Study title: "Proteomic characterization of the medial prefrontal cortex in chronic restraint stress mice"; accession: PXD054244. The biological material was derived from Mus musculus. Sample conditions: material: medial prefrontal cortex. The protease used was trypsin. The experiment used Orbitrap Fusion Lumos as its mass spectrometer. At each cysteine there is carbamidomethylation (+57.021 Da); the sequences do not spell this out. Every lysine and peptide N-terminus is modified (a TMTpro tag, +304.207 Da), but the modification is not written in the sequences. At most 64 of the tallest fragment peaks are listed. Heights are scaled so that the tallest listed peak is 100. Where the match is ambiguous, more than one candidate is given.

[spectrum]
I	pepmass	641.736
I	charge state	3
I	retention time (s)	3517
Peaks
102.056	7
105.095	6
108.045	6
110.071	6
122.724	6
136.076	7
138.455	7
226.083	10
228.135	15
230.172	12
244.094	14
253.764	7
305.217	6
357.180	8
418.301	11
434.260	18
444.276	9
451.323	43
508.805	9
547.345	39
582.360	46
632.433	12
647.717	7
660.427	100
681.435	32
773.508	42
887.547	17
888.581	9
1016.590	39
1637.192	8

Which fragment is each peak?
y1 451.323; y2 582.360; y3 681.435; b1 434.260; b2 547.345; b3 660.427; b4 773.508; b5 887.547; b6 1016.590; a3 632.433; int NE-H2O 226.083; int IN 228.135; int NE 244.094; int INE 357.180; imm. E 102.056; intact tag 305.217

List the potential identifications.
* ELIINEILVMK (very high, 99%)

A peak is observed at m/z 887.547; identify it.
m/z 887.547 is assigned as b5, that is, the first 5 residues (ELIIN), charge 1+.

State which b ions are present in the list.
b1, b2, b3, b4, b5 and b6.